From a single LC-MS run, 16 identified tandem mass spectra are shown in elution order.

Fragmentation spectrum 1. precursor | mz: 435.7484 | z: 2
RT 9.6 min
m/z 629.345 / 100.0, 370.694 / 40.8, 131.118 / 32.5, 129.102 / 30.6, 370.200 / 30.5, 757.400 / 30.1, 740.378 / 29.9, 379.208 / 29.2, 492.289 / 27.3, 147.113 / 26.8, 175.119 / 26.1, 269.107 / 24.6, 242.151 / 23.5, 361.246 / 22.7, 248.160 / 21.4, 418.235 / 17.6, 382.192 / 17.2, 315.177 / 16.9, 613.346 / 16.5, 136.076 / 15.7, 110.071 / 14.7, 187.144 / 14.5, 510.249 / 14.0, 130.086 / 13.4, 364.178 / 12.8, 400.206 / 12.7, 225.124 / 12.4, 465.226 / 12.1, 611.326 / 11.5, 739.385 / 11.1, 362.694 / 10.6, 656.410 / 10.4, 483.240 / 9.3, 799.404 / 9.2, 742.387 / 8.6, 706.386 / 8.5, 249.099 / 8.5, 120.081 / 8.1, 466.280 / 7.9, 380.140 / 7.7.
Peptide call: IQHMLTK
Assignment confidence: 0.99
Mass error: +3.4 ppm
Explained intensity: 71%
Order not fixed by the main ion series: none
Identified fragments: 110.071 imm H; 129.102 y1-H2O; 130.086 y1-NH3; 147.113 y1; 225.124 b2-NH3; 242.151 b2; 248.160 y2; 269.107 HM internal; 315.177 y5++; 361.246 y3; 362.694 b6++; 370.200 y6-H2O++; 370.694 y6-NH3++; 379.208 b3; 382.192 HML internal; 483.240 HMLT internal; 492.289 y4; 510.249 b4; 611.326 y5-H2O; 629.345 y5; 739.385 y6-H2O; 740.378 y6-NH3; 757.400 y6

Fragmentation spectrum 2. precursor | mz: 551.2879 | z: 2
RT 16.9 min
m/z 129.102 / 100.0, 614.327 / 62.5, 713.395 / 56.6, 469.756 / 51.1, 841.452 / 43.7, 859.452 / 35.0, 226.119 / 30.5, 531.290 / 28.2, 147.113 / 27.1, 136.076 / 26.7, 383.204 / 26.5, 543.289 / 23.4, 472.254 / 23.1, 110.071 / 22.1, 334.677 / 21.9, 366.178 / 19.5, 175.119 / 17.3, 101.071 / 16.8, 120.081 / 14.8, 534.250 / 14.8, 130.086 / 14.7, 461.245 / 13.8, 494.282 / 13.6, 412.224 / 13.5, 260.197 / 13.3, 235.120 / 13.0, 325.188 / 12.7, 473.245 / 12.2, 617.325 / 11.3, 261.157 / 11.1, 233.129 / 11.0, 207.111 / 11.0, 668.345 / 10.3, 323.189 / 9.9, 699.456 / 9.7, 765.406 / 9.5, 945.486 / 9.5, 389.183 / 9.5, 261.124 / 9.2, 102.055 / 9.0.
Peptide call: YPQVAAPAER
Assignment confidence: 0.99
Mass error: -0.2 ppm
Explained intensity: 48%
Order not fixed by the main ion series: P7-E9
Identified fragments: 101.071 imm Q; 102.055 imm E; 136.076 imm Y; 175.119 y1; 226.119 PQ internal; 233.129 a2; 261.124 b2; 325.188 PQV internal; 389.183 b3; 412.224 y8-H2O++; 461.245 y9-NH3++; 469.756 y9++; 472.254 y4; 543.289 y5; 614.327 y6; 713.395 y7; 841.452 y8

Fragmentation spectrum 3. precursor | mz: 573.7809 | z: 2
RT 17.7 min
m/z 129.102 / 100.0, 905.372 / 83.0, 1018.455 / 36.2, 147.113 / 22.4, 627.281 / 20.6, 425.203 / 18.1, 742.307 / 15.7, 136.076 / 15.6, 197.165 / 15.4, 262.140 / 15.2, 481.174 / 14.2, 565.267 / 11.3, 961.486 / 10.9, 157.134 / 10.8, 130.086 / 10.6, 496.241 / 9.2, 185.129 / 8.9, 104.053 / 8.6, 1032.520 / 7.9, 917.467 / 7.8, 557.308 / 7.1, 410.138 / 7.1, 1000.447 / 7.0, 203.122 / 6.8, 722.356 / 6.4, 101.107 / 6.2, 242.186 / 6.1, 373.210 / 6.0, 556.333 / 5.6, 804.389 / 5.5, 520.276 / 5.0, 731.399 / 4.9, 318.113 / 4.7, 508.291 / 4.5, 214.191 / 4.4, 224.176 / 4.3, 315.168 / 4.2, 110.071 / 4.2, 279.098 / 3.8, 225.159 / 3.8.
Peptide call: KIYDMAYDK
Assignment confidence: 0.99
Mass error: +4.0 ppm
Explained intensity: 80%
Order not fixed by the main ion series: none
Identified fragments: 101.107 a1; 104.053 imm M; 129.102 y1-H2O; 130.086 y1-NH3; 136.076 imm Y; 147.113 y1; 214.191 a2; 224.176 b2-H2O; 225.159 b2-NH3; 242.186 b2; 262.140 y2; 279.098 YD internal; 318.113 DMA internal; 410.138 YDM internal; 425.203 y3; 481.174 YDMA internal; 496.241 y4; 520.276 b4; 565.267 p-NH3++; 627.281 y5; 722.356 b6; 742.307 y6; 905.372 y7; 1000.447 b8; 1018.455 y8

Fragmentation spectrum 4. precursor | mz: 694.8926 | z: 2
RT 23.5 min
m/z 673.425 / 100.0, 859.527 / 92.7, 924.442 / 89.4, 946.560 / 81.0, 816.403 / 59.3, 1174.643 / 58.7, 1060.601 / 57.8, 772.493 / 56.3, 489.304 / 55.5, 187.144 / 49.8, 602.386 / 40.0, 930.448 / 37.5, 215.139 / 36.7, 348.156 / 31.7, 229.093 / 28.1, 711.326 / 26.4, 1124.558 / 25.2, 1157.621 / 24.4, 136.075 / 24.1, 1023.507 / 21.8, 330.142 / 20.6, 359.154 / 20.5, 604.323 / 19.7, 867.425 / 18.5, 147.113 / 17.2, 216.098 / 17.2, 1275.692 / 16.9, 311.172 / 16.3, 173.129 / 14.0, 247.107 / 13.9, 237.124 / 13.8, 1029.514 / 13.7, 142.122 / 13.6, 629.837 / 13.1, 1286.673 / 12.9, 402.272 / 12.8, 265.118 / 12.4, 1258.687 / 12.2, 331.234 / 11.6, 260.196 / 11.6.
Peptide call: ITNNSSVAISAAIK
Assignment confidence: 0.99
Mass error: +2.6 ppm
Explained intensity: 63%
Order not fixed by the main ion series: none
Identified fragments: 147.113 y1; 187.144 a2; 215.139 b2; 216.098 TN internal; 229.093 NN internal; 260.196 y2; 311.172 b3-H2O; 330.142 TNN internal; 331.234 y3; 402.272 y4; 489.304 y5; 602.386 y6; 629.837 y13-NH3++; 673.425 y7; 772.493 y8; 859.527 y9; 946.560 y10; 1060.601 y11; 1157.621 y12-NH3; 1174.643 y12; 1275.692 y13
Probable co-eluting peptide: YTTVGGVSGFDGTK (2+), giving 265.118 b2; 711.326 y7; 867.425 y9; 924.442 y10; 1023.507 y11; 1124.558 y12

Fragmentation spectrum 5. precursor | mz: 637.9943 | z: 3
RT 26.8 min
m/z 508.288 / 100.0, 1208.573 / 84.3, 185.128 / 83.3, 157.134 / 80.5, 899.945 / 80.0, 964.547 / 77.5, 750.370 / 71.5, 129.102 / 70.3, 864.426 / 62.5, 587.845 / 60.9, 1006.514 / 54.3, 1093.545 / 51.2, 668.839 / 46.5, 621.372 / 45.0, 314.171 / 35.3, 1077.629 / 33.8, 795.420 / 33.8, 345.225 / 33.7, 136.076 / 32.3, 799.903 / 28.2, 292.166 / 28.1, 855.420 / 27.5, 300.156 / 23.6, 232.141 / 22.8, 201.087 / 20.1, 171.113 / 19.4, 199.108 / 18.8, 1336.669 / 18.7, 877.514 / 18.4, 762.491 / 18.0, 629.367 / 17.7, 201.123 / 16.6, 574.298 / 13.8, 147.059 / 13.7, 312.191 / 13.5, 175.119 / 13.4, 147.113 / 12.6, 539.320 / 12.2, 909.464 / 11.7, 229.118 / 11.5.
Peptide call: IAEVYKDSPNC[+71.0371]LYLGR
Assignment confidence: 0.90
Identified fragments: 136.076 imm Y; 157.134 a2; 171.113 LG internal; 175.119 y1; 185.128 b2; 201.087 AE internal; 201.123 EV-CO internal; 229.118 EV internal; 232.141 y2; 292.166 YK internal; 300.156 AEV internal; 314.171 b3; 345.225 y3; 508.288 y4; 621.372 y5; 668.839 y11++; 750.370 y12++; 795.420 y6; 799.903 y13++; 855.420 y14-H2O++; 864.426 y14++; 899.945 y15++; 909.464 y7; 1006.514 y8; 1093.545 y9; 1208.573 y10; 1336.669 y11
Probable co-eluting peptide: TPISDFGAIKVK (2+), giving 147.113 y1; 199.108 b2; 312.191 b3; 762.491 y7; 877.514 y8; 964.547 y9; 1077.629 y10

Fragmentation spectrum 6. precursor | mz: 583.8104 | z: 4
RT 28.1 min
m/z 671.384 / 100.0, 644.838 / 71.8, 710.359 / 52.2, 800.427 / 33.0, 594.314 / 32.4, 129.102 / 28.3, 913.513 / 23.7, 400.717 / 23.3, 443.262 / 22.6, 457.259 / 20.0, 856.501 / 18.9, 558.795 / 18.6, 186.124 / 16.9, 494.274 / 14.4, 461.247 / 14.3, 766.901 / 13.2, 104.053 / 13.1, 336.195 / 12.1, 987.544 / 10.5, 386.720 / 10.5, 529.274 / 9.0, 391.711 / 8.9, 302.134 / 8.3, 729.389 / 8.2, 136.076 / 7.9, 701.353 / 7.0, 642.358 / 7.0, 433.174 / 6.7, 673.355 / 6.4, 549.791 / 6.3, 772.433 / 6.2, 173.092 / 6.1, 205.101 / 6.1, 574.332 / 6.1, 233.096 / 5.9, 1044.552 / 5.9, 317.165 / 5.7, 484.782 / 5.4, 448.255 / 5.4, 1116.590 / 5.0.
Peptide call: KREDLSALMTAEMGKPIAQSR
Assignment confidence: 0.99
Mass error: +3.7 ppm
Explained intensity: 88%
Order not fixed by the main ion series: K1-D4, G14-K15, A18-R21
Identified fragments: 104.053 imm M; 173.092 TA internal; 186.124 GK internal; 205.101 MT-CO internal; 233.096 MT internal; 302.134 TAE internal; 317.165 MGK internal; 336.195 y6++; 391.711 b7-H2O++; 400.717 b7++; 433.174 MTAE internal; 448.255 b8-H2O++; 457.259 b8++; 461.247 y4; 494.274 y9++; 529.274 b4; 549.791 y10-H2O++; 558.795 y10++; 574.332 y5; 594.314 y11++; 642.358 b5; 644.838 y12++; 671.384 y6; 701.353 y13-H2O++; 710.359 y13++; 729.389 b6; 766.901 y14++; 772.433 a7; 800.427 b7; 856.501 y8; 913.513 b8; 987.544 y9; 1044.552 b9; 1116.590 y10

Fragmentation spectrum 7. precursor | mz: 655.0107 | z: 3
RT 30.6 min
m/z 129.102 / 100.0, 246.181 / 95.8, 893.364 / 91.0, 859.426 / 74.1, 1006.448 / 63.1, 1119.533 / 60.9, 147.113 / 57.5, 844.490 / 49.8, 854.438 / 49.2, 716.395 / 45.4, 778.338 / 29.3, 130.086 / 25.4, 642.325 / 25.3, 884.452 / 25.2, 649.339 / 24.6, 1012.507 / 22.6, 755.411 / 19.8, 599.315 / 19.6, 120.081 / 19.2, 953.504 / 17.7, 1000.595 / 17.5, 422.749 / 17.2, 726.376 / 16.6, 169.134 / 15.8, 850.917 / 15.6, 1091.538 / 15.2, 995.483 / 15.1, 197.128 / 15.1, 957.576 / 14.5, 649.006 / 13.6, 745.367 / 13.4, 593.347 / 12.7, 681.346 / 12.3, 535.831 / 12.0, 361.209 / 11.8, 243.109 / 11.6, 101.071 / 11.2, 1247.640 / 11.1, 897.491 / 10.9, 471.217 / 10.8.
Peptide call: ERETFDDLIKNQIDVK
Assignment confidence: 0.99
Mass error: +2.3 ppm
Explained intensity: 77%
Order not fixed by the main ion series: E1-D6
Identified fragments: 101.071 imm Q; 120.081 imm F; 129.102 y1-H2O; 130.086 y1-NH3; 147.113 y1; 243.109 NQ internal; 246.181 y2; 361.209 y3; 422.749 y7++; 471.217 NQID internal; 535.831 y9++; 593.347 y10++; 649.006 p-H2O+++; 649.339 p-NH3+++; 681.346 b11++; 716.395 y6; 745.367 b12++; 778.338 b6; 844.490 y7; 850.917 b14-NH3++; 859.426 b14++; 893.364 b7; 957.576 y8; 1006.448 b8; 1091.538 a9; 1119.533 b9; 1247.640 b10

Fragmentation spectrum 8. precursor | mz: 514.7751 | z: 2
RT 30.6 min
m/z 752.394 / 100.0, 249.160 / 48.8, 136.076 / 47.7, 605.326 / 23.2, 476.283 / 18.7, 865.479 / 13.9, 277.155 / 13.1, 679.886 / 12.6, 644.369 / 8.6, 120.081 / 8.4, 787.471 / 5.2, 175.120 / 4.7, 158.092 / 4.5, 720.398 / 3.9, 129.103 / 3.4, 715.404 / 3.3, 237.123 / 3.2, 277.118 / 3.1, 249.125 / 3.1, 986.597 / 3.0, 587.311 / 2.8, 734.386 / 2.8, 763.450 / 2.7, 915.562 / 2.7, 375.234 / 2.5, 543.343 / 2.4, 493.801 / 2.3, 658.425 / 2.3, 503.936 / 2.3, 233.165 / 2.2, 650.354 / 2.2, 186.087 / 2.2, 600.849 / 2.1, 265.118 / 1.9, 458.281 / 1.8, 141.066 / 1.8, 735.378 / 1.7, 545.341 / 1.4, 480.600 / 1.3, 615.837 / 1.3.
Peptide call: YLFETSIR
Assignment confidence: 0.99
Mass error: +1.7 ppm
Explained intensity: 79%
Order not fixed by the main ion series: S6-I7
Identified fragments: 120.081 imm F; 136.076 imm Y; 158.092 y1-NH3; 175.120 y1; 249.125 FE-CO internal; 249.160 a2; 277.118 FE internal; 277.155 b2; 375.234 y3; 476.283 y4; 587.311 y5-H2O; 605.326 y5; 734.386 y6-H2O; 752.394 y6; 865.479 y7
Probable co-eluting peptide: NAASDVAKEIERLK (3+), giving 186.087 b2; 545.341 y4; 658.425 y5; 787.471 y6; 915.562 y7; 986.597 y8

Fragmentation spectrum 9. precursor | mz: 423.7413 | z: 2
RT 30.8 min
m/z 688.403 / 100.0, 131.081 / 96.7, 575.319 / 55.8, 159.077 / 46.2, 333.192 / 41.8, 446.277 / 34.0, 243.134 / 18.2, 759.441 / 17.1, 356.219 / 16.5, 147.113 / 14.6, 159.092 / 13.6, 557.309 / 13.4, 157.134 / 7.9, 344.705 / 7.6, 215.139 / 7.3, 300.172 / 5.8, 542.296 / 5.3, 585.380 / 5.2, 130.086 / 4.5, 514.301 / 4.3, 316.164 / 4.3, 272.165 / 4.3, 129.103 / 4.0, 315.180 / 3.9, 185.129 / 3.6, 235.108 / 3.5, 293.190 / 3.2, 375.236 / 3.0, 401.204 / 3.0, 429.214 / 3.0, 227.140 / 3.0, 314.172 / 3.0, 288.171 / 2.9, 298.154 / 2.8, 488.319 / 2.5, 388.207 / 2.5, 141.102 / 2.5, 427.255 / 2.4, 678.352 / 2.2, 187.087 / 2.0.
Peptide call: SALELWK
Assignment confidence: 0.99
Mass error: +3.9 ppm
Explained intensity: 92%
Order not fixed by the main ion series: none
Identified fragments: 129.103 y1-H2O; 130.086 y1-NH3; 131.081 a2; 147.113 y1; 157.134 AL-CO internal; 159.077 b2; 159.092 imm W; 185.129 AL internal; 215.139 LE-CO internal; 243.134 LE internal; 300.172 LW internal; 314.172 ALE internal; 315.180 y2-H2O; 316.164 y2-NH3; 333.192 y2; 344.705 y5++; 356.219 LEL internal; 401.204 b4; 427.255 ALEL internal; 429.214 ELW internal; 446.277 y3; 542.296 LELW internal; 557.309 y4-H2O; 575.319 y4; 688.403 y5; 759.441 y6

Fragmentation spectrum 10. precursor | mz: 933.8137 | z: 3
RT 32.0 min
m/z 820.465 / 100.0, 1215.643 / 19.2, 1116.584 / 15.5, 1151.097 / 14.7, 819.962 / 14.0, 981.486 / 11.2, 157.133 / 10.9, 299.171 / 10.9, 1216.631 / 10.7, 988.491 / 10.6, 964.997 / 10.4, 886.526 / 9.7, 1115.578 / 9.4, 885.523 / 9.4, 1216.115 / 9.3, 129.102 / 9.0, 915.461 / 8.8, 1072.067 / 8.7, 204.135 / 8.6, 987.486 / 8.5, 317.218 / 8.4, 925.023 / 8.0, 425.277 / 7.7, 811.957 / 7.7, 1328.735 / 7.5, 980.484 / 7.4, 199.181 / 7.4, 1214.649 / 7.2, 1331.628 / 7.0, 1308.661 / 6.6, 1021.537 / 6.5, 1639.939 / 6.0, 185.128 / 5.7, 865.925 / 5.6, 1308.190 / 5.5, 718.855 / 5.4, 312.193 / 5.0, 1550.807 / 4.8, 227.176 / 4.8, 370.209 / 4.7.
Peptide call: AINAEGTTLVVVNSVC[+71.0371]GC[+71.0371]AAANARPGAK
Assignment confidence: 0.90
Identified fragments: 129.102 y1-H2O; 157.133 a2; 185.128 b2; 299.171 b3; 370.209 b4; 865.925 y17++; 915.461 y18++; 964.997 y19++; 1021.537 y20++; 1072.067 y21++; 1151.097 y23++; 1331.628 y13

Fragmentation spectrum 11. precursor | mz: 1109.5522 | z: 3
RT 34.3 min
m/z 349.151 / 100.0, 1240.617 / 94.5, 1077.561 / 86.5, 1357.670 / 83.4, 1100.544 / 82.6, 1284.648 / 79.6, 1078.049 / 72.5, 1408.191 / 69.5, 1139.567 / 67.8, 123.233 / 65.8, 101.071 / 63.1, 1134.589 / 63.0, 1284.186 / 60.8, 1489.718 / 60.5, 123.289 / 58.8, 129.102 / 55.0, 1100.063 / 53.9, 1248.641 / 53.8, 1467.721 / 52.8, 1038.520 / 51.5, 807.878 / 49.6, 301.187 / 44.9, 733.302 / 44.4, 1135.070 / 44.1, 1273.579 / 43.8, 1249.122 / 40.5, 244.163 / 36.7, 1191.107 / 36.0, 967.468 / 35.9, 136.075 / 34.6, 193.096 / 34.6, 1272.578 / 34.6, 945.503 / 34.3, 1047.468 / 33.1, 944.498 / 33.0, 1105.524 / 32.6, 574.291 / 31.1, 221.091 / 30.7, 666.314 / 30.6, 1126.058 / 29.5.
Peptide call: GYQYTFADINPAKYNINLTTANSYQEAKK
Assignment confidence: 0.90
Mass error: +2.8 ppm
Explained intensity: 52%
Order not fixed by the main ion series: G1-Y2, F6-A7, P11-I16, N17-L18, N22-K29
Identified fragments: 101.071 imm Q; 129.102 y1-H2O; 136.075 imm Y; 193.096 a2; 221.091 b2; 349.151 b3; 807.878 b14-H2O++; 967.468 y8; 1038.520 y9; 1077.561 y19++; 1126.058 y20-NH3++; 1134.589 y20++; 1139.567 y10; 1191.107 y21++; 1240.617 y11; 1248.641 y22++; 1357.670 y24++; 1408.191 y25++; 1467.721 y13

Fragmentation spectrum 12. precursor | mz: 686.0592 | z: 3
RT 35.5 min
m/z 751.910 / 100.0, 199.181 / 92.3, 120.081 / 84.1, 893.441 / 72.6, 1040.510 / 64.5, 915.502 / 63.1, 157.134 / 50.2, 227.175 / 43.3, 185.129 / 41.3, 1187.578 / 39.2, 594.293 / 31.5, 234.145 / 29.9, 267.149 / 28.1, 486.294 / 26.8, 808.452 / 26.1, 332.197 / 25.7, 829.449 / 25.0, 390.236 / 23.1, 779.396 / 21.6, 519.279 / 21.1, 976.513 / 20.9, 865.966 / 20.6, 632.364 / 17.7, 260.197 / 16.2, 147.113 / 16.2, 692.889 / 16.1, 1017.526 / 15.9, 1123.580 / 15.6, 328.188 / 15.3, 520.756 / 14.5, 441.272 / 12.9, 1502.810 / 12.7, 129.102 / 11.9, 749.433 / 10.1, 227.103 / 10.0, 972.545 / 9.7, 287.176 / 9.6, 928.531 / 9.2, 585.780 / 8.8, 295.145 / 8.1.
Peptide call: IIVDIPEGYKVETLPEIK
Assignment confidence: 0.90
Mass error: +2.6 ppm
Explained intensity: 40%
Order not fixed by the main ion series: P6-K10, V11-L14, P15-E16
Identified fragments: 129.102 y1-H2O; 147.113 y1; 199.181 a2; 227.175 b2; 260.197 y2; 328.188 IVD internal; 441.272 b4; 486.294 y4; 751.910 y13++; 808.452 y14++; 865.966 y15++; 915.502 y16++; 928.531 y8; 1502.810 y13
Probable co-eluting peptide: ALFFNM[+15.9949]IEGVSK (2+), giving 185.129 b2; 234.145 y2; 332.197 b3; 390.236 y4; 519.279 y5; 632.364 y6; 779.396 y7; 893.441 y8; 1040.510 y9; 1187.578 y10

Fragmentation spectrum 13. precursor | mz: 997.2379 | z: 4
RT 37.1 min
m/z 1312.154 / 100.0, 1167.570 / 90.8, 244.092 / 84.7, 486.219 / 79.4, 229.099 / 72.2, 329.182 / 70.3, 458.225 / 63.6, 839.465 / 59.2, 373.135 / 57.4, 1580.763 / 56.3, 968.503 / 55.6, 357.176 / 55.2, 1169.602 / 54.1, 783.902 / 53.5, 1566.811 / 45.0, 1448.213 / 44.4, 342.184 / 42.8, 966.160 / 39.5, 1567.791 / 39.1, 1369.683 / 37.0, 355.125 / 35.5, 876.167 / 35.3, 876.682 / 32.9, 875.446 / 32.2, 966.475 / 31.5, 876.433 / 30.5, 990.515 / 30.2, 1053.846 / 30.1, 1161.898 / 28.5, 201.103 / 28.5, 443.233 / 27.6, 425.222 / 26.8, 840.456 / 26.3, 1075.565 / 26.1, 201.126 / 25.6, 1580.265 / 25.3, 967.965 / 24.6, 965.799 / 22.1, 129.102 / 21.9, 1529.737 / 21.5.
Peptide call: GADIEPMITYGTNPGMGMGIGKDIPTAESLEGGVSTYKK
Assignment confidence: 0.90
Mass error: +1.7 ppm
Explained intensity: 69%
Order not fixed by the main ion series: G1-D3, P6-I8, G11-N13, P14-M16, G17-M18, G19-I20, G21-I24, P25-L30, G32-K39
Identified fragments: 129.102 y1-H2O; 229.099 PM internal; 244.092 b3; 329.182 a4; 342.184 PMI internal; 357.176 b4; 443.233 PMIT internal; 458.225 a5; 486.219 b5; 783.902 y15++; 839.465 y8; 968.503 y9; 990.515 y19++; 1053.846 y31+++; 1075.565 y21++; 1167.570 y34+++; 1169.602 y23++; 1312.154 y26++; 1448.213 y29++; 1529.737 y30++; 1566.811 y15; 1580.265 y31++; 1580.763 y31++ isotope

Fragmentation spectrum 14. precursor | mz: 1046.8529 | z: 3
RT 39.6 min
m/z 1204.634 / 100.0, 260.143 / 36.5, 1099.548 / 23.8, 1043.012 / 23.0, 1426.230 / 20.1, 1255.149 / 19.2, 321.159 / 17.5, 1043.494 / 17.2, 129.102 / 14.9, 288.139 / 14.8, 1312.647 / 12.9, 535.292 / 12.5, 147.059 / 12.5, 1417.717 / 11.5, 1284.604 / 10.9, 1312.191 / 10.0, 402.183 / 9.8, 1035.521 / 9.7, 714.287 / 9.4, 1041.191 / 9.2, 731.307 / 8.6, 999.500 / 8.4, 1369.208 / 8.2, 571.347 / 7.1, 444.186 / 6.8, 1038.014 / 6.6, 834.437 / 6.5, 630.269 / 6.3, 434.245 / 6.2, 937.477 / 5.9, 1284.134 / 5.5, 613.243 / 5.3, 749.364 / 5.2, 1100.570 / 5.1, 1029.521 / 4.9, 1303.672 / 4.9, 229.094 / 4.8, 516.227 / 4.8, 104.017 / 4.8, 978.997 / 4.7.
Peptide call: C[+71.0371]INNNTPIISGTTGWLNRYDEAVTLC[+71.0371]K
Assignment confidence: 0.90
Identified fragments: 129.102 y1-H2O; 147.059 a1; 229.094 NN internal; 260.143 a2; 288.139 b2; 321.159 y2; 402.183 b3; 434.245 y3; 444.186 NNNT internal; 516.227 b4; 535.292 y4; 613.243 b5-NH3; 630.269 b5; 714.287 b6-NH3; 731.307 b6; 834.437 y7; 999.500 y17++; 1041.191 p-NH3+++; 1043.012 y18++; 1099.548 y19++; 1204.634 y21++; 1255.149 y22++; 1303.672 y23-NH3++; 1369.208 y24++; 1417.717 y25-NH3++; 1426.230 y25++

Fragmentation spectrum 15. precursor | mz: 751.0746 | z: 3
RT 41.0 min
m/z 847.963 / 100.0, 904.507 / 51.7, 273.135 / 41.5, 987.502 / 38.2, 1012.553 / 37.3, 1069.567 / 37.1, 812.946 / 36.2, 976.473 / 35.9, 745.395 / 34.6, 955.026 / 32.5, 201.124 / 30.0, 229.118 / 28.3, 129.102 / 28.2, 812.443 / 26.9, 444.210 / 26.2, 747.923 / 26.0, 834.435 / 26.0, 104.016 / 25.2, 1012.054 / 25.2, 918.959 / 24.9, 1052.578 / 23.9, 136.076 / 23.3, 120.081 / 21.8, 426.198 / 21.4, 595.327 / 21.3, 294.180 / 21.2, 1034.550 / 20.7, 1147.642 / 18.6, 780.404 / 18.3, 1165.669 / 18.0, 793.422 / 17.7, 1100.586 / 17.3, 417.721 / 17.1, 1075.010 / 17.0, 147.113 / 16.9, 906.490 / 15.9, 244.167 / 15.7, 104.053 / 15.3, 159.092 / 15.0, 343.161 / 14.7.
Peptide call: LDNTLAESNKLSKEIGMLFK
Assignment confidence: 0.99
Mass error: +4.0 ppm
Explained intensity: 66%
Order not fixed by the main ion series: S8-K10, S12-I15, G16-L18
Identified fragments: 104.053 imm M; 120.081 imm F; 129.102 y1-H2O; 147.113 y1; 201.124 a2; 229.118 b2; 294.180 y2; 343.161 b3; 426.198 b4-H2O; 444.210 b4; 595.327 y5; 745.395 p-NH3+++; 747.923 y13++; 812.443 y14++; 812.946 y14++ isotope; 847.963 y15++; 904.507 y16++; 955.026 y17++; 1012.054 y18++; 1012.553 y18++ isotope; 1052.578 y9; 1069.567 y19++; 1147.642 y10-H2O; 1165.669 y10

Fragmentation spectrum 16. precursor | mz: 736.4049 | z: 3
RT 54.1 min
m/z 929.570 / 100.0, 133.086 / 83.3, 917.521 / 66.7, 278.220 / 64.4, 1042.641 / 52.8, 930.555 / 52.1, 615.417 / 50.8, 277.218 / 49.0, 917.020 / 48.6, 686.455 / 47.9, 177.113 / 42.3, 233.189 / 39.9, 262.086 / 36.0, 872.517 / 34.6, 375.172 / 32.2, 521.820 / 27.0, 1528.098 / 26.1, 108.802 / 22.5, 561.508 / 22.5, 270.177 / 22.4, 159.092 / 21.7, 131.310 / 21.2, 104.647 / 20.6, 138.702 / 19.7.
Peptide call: M[+15.9949]NIGQIYETVLGWAGLKLGK
Assignment confidence: 0.90
Mass error: +4.9 ppm
Explained intensity: 48%
Order not fixed by the main ion series: M1-N2, G4-V10, G12-W13, G15-K20
Identified fragments: 159.092 imm W; 262.086 b2; 375.172 b3; 521.820 y10++; 615.417 y6; 686.455 y7; 917.020 y17++; 917.521 y17++ isotope; 929.570 y9; 1042.641 y10

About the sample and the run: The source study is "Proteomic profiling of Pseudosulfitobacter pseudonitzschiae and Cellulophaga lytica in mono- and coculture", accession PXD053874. The study covers Cellulophaga lytica and Pseudosulfitobacter pseudonitzschiae. Sample details: material: cells from agar colonies; medium: RMAR agar (1.2% agar). The proteins underwent trypsin digestion. Tandem mass spectra were obtained on Orbitrap Exploris 480 by means of HCD fragmentation.